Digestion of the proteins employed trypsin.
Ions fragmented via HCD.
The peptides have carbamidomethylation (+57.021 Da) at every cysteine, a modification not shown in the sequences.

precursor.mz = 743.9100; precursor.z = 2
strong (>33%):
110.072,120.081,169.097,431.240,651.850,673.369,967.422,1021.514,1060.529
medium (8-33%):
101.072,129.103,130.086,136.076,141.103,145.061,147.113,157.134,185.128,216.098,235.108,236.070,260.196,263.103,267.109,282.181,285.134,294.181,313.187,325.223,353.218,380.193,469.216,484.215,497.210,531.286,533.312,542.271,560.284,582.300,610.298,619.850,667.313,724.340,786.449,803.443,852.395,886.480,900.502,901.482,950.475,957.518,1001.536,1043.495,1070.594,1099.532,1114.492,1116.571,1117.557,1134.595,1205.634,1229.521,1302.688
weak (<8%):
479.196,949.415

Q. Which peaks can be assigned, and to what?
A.
ion	m/z
y1-H2O	129.103
y1-NH3	130.086
y1	147.113
a2	157.134
b2	185.128
y2	260.196
b3	282.181
a4	325.223
b4	353.218
y4	533.312
y12-CH4SO^2	619.850
y12^2	651.850
y7	803.443
y8-CH4SO	886.480
y8	950.475
y9-CH4SO	957.518
y9	1021.514
y10-CH4SO	1070.594
y10	1134.595
y11	1205.634
y12	1302.688

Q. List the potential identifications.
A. IAPALAM[Oxidation]GNVCILK (almost certain)